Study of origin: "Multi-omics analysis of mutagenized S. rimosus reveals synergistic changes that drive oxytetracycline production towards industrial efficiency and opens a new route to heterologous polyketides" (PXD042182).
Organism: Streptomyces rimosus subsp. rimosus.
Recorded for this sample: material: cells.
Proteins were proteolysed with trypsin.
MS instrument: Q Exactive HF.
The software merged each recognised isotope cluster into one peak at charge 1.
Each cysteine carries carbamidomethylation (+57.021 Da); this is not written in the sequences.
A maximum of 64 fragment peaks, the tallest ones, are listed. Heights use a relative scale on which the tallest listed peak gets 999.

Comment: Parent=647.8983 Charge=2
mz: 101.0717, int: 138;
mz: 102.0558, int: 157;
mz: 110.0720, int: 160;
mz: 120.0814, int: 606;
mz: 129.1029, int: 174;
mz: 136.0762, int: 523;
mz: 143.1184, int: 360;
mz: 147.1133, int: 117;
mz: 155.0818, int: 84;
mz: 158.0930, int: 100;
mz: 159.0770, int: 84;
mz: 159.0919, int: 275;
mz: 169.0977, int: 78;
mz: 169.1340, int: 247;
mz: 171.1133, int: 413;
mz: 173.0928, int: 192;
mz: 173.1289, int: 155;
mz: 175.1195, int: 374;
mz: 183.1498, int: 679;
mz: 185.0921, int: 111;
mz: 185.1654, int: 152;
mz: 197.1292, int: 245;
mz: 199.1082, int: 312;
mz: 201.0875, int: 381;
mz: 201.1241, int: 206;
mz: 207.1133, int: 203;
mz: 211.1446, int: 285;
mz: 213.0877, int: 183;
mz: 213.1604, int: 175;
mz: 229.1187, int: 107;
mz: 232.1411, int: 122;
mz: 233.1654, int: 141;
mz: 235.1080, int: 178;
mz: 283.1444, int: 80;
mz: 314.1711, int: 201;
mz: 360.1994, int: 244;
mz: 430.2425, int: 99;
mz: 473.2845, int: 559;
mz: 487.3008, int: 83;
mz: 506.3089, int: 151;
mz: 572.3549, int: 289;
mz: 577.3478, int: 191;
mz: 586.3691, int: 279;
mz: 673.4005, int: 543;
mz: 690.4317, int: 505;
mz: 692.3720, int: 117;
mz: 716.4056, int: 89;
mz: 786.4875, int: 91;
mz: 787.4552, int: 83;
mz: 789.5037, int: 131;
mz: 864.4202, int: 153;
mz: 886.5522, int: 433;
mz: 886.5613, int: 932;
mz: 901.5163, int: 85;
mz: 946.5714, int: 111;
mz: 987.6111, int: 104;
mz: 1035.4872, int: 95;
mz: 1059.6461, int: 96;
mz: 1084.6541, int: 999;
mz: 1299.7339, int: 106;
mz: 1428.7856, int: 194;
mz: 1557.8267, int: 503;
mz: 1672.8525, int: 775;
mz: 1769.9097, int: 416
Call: PLPTPVLAFAIR, 0.99
Modified residues: none
Chemical formula: C63H103N15O14
Mass error: +0.9 ppm
Bond coverage: 7 of 11
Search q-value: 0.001
Observed mass: 1293.782 Da
Residues the ladder does not order: P1-L2, P3-T4, F9-I11
Peak labels:
mz: 101.0717, int: 138 "?";
mz: 102.0558, int: 157 "?";
mz: 110.0720, int: 160 "?";
mz: 120.0814, int: 606 "Imm-F";
mz: 129.1029, int: 174 "?";
mz: 136.0762, int: 523 "?";
mz: 143.1184, int: 360 "?";
mz: 147.1133, int: 117 "?";
mz: 155.0818, int: 84 "?";
mz: 158.0930, int: 100 "y1-NH3+";
mz: 159.0770, int: 84 "?";
mz: 159.0919, int: 275 "?";
mz: 169.0977, int: 78 "?";
mz: 169.1340, int: 247 "?";
mz: 171.1133, int: 413 "?";
mz: 173.0928, int: 192 "?";
mz: 173.1289, int: 155 "?";
mz: 175.1195, int: 374 "y1+";
mz: 183.1498, int: 679 "a2+";
mz: 185.0921, int: 111 "?";
mz: 185.1654, int: 152 "?";
mz: 197.1292, int: 245 "?";
mz: 199.1082, int: 312 "?";
mz: 201.0875, int: 381 "?";
mz: 201.1241, int: 206 "?";
mz: 207.1133, int: 203 "?";
mz: 211.1446, int: 285 "b2+";
mz: 213.0877, int: 183 "?";
mz: 213.1604, int: 175 "?";
mz: 229.1187, int: 107 "?";
mz: 232.1411, int: 122 "?";
mz: 233.1654, int: 141 "?";
mz: 235.1080, int: 178 "?";
mz: 283.1444, int: 80 "?";
mz: 314.1711, int: 201 "?";
mz: 360.1994, int: 244 "?";
mz: 430.2425, int: 99 "?";
mz: 473.2845, int: 559 "?";
mz: 487.3008, int: 83 "?";
mz: 506.3089, int: 151 "y4+";
mz: 572.3549, int: 289 "?";
mz: 577.3478, int: 191 "y5+";
mz: 586.3691, int: 279 "?";
mz: 673.4005, int: 543 "y6-NH3+";
mz: 690.4317, int: 505 "y6+";
mz: 692.3720, int: 117 "?";
mz: 716.4056, int: 89 "?";
mz: 786.4875, int: 91 "?";
mz: 787.4552, int: 83 "?";
mz: 789.5037, int: 131 "y7+";
mz: 864.4202, int: 153 "?";
mz: 886.5522, int: 433 "y8+";
mz: 886.5613, int: 932 "?";
mz: 901.5163, int: 85 "?";
mz: 946.5714, int: 111 "?";
mz: 987.6111, int: 104 "?";
mz: 1035.4872, int: 95 "?";
mz: 1059.6461, int: 96 "?";
mz: 1084.6541, int: 999 "y10+";
mz: 1299.7339, int: 106 "?";
mz: 1428.7856, int: 194 "?";
mz: 1557.8267, int: 503 "?";
mz: 1672.8525, int: 775 "?";
mz: 1769.9097, int: 416 "?"